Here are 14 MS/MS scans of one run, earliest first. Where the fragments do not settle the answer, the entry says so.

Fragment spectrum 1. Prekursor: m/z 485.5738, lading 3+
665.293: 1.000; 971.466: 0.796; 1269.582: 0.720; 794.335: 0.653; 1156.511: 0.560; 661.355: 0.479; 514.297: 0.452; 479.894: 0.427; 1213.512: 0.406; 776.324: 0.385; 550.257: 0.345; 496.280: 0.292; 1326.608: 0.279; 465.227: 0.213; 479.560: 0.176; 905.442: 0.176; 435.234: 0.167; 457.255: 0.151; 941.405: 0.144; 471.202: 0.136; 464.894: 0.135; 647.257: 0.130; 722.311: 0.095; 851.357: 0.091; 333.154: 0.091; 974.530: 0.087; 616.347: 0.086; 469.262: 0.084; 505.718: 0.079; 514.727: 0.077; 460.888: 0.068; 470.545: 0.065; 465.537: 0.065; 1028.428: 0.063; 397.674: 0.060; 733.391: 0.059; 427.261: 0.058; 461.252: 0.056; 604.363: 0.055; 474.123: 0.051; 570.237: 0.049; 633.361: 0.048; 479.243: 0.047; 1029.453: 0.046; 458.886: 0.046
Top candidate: [Carbamidomethyl]-KLGASFEDDC[Carbamidomethyl]KK
Reliability: 70%
Other candidates: another sequence or form (prob. 30%)
Observed mass: 1453.700 Da
What each peak is: {"435.234": "y3+", "550.257": "y4+", "665.293": "y5+", "333.154": "y5++", "794.335": "y6+", "397.674": "y6++", "941.405": "y7+", "471.202": "y7++", "1028.428": "y8+", "514.727": "y8++", "1156.511": "y10+", "1269.582": "y11+", "427.261": "b4+", "514.297": "b5+", "661.355": "b6+", "905.442": "b8+", "776.324": "y6-H2O+", "505.718": "y8-H2O++", "570.237": "y10-NH3++", "496.280": "b5-H2O+", "479.560": "prec-H2O+++", "479.894": "prec-NH3+++"}

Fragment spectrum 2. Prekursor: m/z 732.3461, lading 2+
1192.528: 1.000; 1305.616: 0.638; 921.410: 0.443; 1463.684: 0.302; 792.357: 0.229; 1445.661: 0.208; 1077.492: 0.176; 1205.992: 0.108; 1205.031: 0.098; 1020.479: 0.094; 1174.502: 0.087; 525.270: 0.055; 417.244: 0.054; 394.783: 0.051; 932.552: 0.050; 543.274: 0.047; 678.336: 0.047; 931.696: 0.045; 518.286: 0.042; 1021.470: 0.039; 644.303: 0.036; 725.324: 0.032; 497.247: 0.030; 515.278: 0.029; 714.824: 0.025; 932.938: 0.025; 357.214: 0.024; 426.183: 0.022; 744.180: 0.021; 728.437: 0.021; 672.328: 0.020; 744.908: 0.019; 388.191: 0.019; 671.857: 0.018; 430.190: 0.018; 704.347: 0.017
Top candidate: GTIN[Deamidated]GVENC[Carbamidomethyl]TLER
Reliability: 99%
Other candidates: none
Modifications: deamidation on N4 and carbamidomethylation on C9; Formula: C58H98N18O24S; Mass error: +3.7 ppm; Matched intensity: 78%; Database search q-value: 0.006; Observed mass: 1462.678 Da
What each peak is: {"417.244": "y3+", "518.286": "y4+", "678.336": "y5+", "792.357": "y6+", "921.410": "y7+", "1020.479": "y8+", "1077.492": "y9+", "1192.528": "y10+", "1305.616": "y11+", "543.274": "b6+", "672.328": "b7+", "1174.502": "y10-H2O+", "644.303": "y11-H2O++", "525.270": "b6-H2O+", "1463.684": "prec+"}

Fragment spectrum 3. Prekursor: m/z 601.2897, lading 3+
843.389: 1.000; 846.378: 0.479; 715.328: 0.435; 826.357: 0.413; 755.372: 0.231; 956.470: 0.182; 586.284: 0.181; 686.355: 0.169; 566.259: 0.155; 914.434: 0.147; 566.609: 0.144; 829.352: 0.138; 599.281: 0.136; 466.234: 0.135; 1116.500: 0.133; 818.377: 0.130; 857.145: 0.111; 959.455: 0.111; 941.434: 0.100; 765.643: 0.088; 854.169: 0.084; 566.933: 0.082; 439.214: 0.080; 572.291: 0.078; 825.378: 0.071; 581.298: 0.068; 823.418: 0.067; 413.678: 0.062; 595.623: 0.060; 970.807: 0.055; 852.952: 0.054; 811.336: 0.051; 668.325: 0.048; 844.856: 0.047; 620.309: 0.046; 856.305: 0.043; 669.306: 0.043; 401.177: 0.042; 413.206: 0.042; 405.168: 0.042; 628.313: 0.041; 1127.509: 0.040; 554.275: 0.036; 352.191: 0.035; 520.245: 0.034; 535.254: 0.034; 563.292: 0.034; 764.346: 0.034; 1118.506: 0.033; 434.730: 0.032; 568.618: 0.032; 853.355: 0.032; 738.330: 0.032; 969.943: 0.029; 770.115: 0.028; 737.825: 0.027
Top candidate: LKD[Methyl]NSNC[Carbamidomethyl]IQEFYEK
Reliability: 25%
Other candidates: LK[Methyl]DNSNC[Carbamidomethyl]IQEFYEK (prob. 10%); another sequence or form (prob. 65%)
Observed mass: 1800.847 Da
What each peak is, taking the likeliest candidate: {"439.214": "y3+", "586.284": "y4+", "715.328": "y5+", "843.389": "y6+", "956.470": "y7+", "1116.500": "y8+", "686.355": "b6+", "846.378": "b7+", "959.455": "b8+", "825.378": "y6-H2O+", "826.357": "y6-NH3+", "413.678": "y6-NH3++", "668.325": "b6-H2O+", "829.352": "b7-NH3+", "941.434": "b8-H2O+", "535.254": "b9-H2O++", "818.377": "a7+"}

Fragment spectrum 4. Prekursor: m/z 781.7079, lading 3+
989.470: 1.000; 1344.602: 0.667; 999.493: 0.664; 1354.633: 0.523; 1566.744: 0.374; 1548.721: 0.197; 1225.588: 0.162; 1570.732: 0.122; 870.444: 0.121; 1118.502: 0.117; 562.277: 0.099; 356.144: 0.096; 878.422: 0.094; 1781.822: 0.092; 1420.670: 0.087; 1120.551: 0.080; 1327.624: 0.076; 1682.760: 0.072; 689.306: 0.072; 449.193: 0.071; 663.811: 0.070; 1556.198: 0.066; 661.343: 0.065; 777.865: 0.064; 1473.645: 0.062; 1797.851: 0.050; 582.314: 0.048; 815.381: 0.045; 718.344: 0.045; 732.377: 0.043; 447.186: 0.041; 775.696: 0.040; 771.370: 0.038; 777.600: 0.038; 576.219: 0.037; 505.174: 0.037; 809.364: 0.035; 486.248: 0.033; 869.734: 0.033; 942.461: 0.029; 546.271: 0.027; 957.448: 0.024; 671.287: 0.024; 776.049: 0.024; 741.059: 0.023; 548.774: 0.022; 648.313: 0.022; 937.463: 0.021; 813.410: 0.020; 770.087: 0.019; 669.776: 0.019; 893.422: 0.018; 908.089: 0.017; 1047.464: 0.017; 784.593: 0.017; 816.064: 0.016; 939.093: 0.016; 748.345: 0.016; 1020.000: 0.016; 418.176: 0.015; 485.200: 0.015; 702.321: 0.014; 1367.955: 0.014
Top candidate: C[Carbamidomethyl]SLKPGARAPEEPC[Carbamidomethyl]EVIC[Carbamidomethyl]NR
Reliability: 40%
Other candidates: another sequence or form (prob. 60%)
Observed mass: 2342.102 Da
What each peak is: {"449.193": "y3+", "562.277": "y4+", "661.343": "y5+", "1047.464": "y8+", "1473.645": "y12+", "815.381": "y13++", "870.444": "b8+", "1682.760": "b15+", "1781.822": "b16+", "775.696": "prec-H2O+++"}

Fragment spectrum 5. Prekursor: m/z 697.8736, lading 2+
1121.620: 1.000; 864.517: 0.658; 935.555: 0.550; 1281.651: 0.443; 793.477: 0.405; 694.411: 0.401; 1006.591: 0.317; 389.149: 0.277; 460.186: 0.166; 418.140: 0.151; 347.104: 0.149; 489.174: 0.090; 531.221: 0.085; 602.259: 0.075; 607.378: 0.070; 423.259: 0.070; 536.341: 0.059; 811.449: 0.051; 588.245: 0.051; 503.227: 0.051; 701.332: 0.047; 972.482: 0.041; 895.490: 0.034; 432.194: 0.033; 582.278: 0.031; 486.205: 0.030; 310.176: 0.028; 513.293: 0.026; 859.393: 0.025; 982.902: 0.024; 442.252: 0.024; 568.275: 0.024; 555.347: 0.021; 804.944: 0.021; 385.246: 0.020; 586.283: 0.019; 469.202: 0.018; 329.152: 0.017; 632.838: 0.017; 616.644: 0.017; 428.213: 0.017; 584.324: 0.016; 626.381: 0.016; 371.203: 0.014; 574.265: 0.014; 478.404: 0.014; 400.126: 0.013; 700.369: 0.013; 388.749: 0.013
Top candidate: QC[Carbamidomethyl]VE[Methyl]AASVLYLK
Reliability: 35%
Other candidates: another sequence or form (prob. 65%)
Observed mass: 1393.733 Da
What each peak is: {"423.259": "y3+", "536.341": "y4+", "793.477": "y7+", "864.517": "y8+", "531.221": "b4+", "602.259": "b5+", "859.393": "b8+", "972.482": "b9+", "503.227": "a4+", "574.265": "a5+"}

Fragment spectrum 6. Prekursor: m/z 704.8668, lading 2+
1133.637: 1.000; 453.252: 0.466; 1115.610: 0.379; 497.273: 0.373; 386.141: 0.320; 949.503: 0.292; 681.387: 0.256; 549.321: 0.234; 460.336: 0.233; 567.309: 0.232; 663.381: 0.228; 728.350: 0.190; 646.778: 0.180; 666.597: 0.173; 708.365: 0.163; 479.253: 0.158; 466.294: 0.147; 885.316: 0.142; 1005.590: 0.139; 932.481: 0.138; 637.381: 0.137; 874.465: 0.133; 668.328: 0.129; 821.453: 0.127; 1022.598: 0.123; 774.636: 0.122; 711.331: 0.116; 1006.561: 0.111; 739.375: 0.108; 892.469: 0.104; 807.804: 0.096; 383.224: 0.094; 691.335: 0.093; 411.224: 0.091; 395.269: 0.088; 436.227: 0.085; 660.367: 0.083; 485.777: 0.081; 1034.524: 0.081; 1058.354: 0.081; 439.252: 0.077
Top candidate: LAPLATNPNLQPC[Carbamidomethyl]
Reliability: 55%
Other candidates: another sequence or form (prob. 45%)
Observed mass: 1407.719 Da
What each peak is: {"728.350": "y6+", "395.269": "b4+", "466.294": "b5+", "681.387": "b7+", "1005.590": "b10+", "1133.637": "b11+", "711.331": "y6-NH3+", "663.381": "b7-H2O+", "874.465": "b9-H2O+", "1115.610": "b11-H2O+", "453.252": "int(PNLQ)", "497.273": "int(PLATN)"}

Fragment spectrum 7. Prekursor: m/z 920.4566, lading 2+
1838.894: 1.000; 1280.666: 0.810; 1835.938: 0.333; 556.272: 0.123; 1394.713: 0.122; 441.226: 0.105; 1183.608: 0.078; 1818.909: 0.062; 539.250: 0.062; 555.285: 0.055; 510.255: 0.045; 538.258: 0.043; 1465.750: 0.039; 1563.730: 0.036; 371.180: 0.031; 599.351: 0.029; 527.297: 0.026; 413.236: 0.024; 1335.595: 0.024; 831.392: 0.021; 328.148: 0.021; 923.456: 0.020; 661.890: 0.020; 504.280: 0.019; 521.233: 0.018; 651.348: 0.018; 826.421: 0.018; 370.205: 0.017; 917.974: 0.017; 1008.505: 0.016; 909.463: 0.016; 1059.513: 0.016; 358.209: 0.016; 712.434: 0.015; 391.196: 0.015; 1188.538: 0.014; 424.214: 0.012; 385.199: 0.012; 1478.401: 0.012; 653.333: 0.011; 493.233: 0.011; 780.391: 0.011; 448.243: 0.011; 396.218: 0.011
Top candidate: FKDIFEEVYQTEYK picked at isotope +1
Reliability: 90%
Other candidates: none
Modifications: none; Formula: C87H123N17O27; Matched intensity: 6%; Observed mass: 1838.899 Da (M+1 peak)
What each peak is: {"831.392": "y6+", "1059.513": "y8+", "1188.538": "y9+", "1335.595": "y10+", "1563.730": "y12+", "391.196": "b3+", "504.280": "b4+", "651.348": "b5+", "780.391": "b6+", "1008.505": "b8+"}

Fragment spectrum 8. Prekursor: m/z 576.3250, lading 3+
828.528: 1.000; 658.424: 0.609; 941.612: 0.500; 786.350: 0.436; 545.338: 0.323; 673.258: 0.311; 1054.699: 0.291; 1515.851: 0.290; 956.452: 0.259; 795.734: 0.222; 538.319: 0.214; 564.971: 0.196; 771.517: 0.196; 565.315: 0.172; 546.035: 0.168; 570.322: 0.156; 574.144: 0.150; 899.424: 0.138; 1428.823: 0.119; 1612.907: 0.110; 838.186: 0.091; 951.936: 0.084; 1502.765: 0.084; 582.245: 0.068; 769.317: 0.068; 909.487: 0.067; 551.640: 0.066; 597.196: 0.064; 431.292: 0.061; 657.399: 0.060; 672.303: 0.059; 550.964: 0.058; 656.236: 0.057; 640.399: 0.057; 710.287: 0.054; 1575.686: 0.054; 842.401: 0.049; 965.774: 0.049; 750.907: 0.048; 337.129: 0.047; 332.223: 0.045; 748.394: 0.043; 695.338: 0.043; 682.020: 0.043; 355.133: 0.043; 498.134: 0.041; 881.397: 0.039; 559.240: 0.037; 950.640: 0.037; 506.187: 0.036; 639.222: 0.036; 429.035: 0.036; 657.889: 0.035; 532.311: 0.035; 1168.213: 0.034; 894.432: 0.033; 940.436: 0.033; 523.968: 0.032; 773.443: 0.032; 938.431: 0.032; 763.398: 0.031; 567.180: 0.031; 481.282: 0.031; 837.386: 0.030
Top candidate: NPSDC[Carbamidomethyl]LLLGVLNVK[Carbamidomethyl]K
Reliability: 70%
Other candidates: NPSDC[Carbamidomethyl]LLLGVLNVKK[Carbamidomethyl] (prob. 5%); another sequence or form (prob. 25%)
Observed mass: 1725.953 Da
What each peak is, taking the likeliest candidate: {"332.223": "y2+", "431.292": "y3+", "545.338": "y4+", "658.424": "y5+", "657.399": "y11++", "1428.823": "y12+", "1515.851": "y13+", "1612.907": "y14+", "570.322": "prec-H2O+++"}

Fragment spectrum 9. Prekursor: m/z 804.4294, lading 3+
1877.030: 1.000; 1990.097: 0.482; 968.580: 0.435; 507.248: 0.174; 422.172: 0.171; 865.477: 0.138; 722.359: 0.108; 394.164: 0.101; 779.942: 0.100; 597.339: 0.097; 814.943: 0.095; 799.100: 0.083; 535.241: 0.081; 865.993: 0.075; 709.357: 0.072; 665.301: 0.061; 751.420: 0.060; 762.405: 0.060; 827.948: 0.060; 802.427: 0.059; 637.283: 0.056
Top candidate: SGNYIFTAGH[Carbamidomethyl]LPQPIGGDLIVGK
Reliability: 35%
Other candidates: another sequence or form (prob. 65%)
Observed mass: 2410.266 Da
What each peak is: {"968.580": "y10+", "597.339": "y12++", "865.477": "y17++", "1877.030": "y18+", "1990.097": "y19+", "422.172": "b4+", "535.241": "b5+", "722.359": "b13++", "665.301": "b6-NH3+"}

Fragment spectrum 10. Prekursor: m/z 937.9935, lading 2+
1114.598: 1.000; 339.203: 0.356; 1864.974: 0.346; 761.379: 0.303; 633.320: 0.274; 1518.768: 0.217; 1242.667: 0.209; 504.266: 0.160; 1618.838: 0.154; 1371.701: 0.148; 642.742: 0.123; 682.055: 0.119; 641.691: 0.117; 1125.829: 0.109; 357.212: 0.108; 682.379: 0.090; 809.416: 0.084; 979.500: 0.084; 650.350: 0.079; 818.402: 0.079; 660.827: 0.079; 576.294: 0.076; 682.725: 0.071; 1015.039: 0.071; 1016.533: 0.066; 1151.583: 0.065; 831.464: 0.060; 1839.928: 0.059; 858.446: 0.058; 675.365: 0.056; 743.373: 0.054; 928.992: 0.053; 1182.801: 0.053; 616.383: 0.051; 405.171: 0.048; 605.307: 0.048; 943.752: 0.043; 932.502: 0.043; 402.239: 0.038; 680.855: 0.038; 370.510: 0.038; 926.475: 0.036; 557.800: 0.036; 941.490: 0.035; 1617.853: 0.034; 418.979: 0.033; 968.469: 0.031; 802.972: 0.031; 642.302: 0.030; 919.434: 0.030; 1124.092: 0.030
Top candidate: [Carbamidomethyl]-VTVFEQPWTNTLQVR
Reliability: 70%
Other candidates: another sequence or form (prob. 30%)
Observed mass: 1873.972 Da
What each peak is: {"402.239": "y3+", "616.383": "y5+", "831.464": "y7+", "1114.598": "y9+", "557.800": "y9++", "1242.667": "y10+", "1371.701": "y11+", "1518.768": "y12+", "1617.853": "y13+", "809.416": "y13++", "357.212": "b3+", "633.320": "b5+", "761.379": "b6+", "858.446": "b7+", "339.203": "b3-H2O+", "743.373": "b6-H2O+", "928.992": "prec-H2O++"}

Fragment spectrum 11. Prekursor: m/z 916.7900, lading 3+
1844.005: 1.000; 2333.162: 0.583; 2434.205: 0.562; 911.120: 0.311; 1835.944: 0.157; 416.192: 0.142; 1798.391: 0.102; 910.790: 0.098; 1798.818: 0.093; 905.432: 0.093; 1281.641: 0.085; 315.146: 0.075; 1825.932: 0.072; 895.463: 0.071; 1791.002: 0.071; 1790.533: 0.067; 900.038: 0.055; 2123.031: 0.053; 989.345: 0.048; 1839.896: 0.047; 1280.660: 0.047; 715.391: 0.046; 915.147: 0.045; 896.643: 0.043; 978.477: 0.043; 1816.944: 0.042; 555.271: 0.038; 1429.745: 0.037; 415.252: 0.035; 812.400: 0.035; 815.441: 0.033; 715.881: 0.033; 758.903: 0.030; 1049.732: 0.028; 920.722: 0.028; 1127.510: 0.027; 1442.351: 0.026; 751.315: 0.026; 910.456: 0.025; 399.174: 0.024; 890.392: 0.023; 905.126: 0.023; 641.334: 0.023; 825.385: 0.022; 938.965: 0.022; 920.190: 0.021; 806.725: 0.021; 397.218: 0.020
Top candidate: no confident match
Observed mass: 2747.348 Da

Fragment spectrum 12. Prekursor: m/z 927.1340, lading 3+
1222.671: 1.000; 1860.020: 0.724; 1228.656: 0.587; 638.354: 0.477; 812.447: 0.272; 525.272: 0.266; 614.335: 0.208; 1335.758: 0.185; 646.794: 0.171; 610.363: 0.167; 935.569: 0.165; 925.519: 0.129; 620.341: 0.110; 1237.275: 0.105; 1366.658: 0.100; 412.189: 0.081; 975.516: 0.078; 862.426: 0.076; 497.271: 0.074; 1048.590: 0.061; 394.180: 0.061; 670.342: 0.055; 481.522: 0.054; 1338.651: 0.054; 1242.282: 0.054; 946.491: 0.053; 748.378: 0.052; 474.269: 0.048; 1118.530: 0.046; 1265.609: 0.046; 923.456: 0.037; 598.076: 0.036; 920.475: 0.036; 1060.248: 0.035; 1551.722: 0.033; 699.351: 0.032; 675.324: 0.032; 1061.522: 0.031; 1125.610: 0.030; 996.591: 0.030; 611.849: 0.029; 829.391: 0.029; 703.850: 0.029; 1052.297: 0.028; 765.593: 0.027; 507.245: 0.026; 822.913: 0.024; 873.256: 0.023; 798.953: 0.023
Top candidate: [Carbamidomethyl]-LVGFVNC[Carbamidomethyl]VDGFTGQPGVINGASDTIGK
Reliability: 40%
Other candidates: another sequence or form (prob. 60%)
Observed mass: 2778.380 Da
What each peak is: {"748.378": "y8+", "862.426": "y9+", "975.516": "y10+", "1228.656": "y13+", "474.269": "b4+", "946.491": "b8+", "1061.522": "b9+", "1118.530": "b10+", "1265.609": "b11+", "1366.658": "b12+", "1551.722": "b14+", "670.342": "y14-NH3++", "822.913": "y17-NH3++", "829.391": "b7-H2O+", "1338.651": "a12+"}

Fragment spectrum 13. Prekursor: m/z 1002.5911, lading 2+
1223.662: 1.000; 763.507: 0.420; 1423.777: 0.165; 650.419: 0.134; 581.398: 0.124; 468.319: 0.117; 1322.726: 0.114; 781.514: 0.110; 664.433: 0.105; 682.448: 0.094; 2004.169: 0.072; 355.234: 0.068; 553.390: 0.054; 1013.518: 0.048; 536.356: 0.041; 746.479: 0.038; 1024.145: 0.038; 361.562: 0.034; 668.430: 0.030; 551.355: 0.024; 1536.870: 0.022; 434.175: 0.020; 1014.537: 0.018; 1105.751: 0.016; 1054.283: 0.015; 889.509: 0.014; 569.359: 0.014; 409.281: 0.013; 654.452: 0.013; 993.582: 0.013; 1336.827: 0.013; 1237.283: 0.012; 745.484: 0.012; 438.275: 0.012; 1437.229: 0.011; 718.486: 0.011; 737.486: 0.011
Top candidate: [Carbamidomethyl]-LLALLTVPLPEAEADIIR
Reliability: 35%
Other candidates: another sequence or form (prob. 65%)
Observed mass: 2003.168 Da
What each peak is: {"1013.518": "y9+", "1223.662": "y11+", "1322.726": "y12+", "1423.777": "y13+", "1536.870": "y14+", "355.234": "b3+", "468.319": "b4+", "581.398": "b5+", "682.448": "b6+", "781.514": "b7+", "664.433": "b6-H2O+", "763.507": "b7-H2O+", "654.452": "a6+", "993.582": "prec-H2O++", "2004.169": "prec+"}

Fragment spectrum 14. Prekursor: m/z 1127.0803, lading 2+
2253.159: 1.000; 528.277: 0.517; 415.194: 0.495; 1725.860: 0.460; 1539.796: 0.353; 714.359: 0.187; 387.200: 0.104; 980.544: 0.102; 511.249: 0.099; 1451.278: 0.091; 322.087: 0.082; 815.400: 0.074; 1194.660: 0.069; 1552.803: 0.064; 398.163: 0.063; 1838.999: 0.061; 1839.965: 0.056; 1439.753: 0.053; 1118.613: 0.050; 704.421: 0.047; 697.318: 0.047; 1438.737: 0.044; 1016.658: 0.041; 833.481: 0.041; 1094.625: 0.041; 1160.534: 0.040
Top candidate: [Carbamidomethyl]-NSGVIWTDETLFEYLLAPK
Reliability: 65%
Other candidates: another sequence or form (prob. 35%)
Observed mass: 2252.146 Da
What each peak is: {"704.421": "y6+", "833.481": "y7+", "980.544": "y8+", "1194.660": "y10+", "1438.737": "y12+", "1539.796": "y13+", "1725.860": "y14+", "415.194": "b4+", "528.277": "b5+", "714.359": "b6+", "815.400": "b7+", "1160.534": "b10+", "398.163": "b4-NH3+", "511.249": "b5-NH3+", "697.318": "b6-NH3+", "387.200": "a4+"}

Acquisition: The sample was taken from Pythium sp. PV So7. The study profiles the secreted/extracellular proteome (secretome) of the human and animal pathogenic oomycete Pythium insidiosum, strain Pi-S, a clinical isolate. Cell-free culture filtrates from cultures grown at ambient (25 °C) and body (37 °C) temperature were analysed in duplicate to find temperature-responsive secreted proteins. Proteins were subjected to digestion with trypsin. For these measurements the instrument was Bruker Daltonics micrOTOF series.